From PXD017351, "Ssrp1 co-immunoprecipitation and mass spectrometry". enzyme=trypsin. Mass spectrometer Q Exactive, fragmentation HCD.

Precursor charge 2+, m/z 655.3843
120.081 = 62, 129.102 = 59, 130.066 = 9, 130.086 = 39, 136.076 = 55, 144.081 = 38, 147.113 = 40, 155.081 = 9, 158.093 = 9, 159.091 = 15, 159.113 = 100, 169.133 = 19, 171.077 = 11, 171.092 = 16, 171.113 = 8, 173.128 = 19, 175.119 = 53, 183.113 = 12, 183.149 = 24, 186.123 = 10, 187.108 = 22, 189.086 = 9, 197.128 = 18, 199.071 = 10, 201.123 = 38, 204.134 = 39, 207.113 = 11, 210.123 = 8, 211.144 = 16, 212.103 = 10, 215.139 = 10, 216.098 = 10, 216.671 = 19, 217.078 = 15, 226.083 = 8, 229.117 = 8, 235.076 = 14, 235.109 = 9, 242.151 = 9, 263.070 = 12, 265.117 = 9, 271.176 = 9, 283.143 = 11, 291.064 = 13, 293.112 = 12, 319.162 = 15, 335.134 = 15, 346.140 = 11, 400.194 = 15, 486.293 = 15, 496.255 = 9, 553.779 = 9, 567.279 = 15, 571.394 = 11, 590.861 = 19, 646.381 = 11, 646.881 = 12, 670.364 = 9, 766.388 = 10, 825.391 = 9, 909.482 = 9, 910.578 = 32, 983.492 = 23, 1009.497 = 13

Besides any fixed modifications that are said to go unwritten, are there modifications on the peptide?
No, none to report.

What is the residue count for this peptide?
Residues: 11.

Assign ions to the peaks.
175.119 y1+ +R, 571.394 y5+, 910.578 y8+ +PLE, 590.861 y10++ +NR, 400.194 b3+ +ENR, 909.482 b8+, 158.093 y1-NH3+, 271.176 y2-NH3+, 226.083 b2-H2O+, 216.098 a2+, 646.381 precursor-H2O++, 646.881 precursor-H2O++ 13C

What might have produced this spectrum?
ENRPLEVALLR - 0.99

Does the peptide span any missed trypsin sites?
Missed cleavages: none.

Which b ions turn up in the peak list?
b3 and b8.